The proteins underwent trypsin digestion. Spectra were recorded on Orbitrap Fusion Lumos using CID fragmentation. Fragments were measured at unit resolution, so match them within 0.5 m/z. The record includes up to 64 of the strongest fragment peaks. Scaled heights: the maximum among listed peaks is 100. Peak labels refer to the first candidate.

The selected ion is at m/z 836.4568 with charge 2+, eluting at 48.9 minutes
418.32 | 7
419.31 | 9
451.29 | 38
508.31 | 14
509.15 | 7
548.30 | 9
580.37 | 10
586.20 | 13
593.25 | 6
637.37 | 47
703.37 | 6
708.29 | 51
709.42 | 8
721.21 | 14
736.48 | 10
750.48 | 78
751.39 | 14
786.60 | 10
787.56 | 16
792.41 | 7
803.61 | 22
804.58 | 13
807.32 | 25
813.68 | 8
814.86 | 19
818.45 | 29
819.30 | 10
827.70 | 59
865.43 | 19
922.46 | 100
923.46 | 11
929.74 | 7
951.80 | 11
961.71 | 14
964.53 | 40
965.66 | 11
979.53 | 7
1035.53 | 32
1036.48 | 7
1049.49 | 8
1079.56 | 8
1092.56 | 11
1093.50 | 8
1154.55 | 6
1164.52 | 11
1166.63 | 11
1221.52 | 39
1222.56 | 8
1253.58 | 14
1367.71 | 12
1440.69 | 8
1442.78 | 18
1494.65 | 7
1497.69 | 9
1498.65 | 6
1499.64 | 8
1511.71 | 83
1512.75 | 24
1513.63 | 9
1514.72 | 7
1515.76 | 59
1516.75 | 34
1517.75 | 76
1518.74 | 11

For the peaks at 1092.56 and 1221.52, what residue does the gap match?
With a residue mass of 129.04, glutamate (E) matches the gap of 128.96.

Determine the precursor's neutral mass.
1670.899 Da, from (m/z − 1.00728) × 2.

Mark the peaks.
922.46 [b6]; 750.48 [y4]; 827.70 [precursor-H2O²⁺]; 708.29 [b4]; 637.37 [y3]; 964.53 [y6]; 1221.52 [b9]; 451.29 [y1]; 1035.53 [b7]; 807.32 [b5]; 865.43 [y5]; 1253.58 [y9]; 751.39 [y4 isotope]; 923.46 [b6 isotope]; 1166.63 [y8]; 1092.56 [b8]; 965.66 [y6 isotope]; 580.37 [y2]; 419.31 [b1]; 1222.56 [b9 isotope]; 1079.56 [y7]; 709.42 [b4 isotope]; 1093.50 [b8 isotope]; 1036.48 [b7 isotope]; 593.25 [b3]

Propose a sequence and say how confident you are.
(+304.21)-NSSDVDIGEK(+304.21) - near certain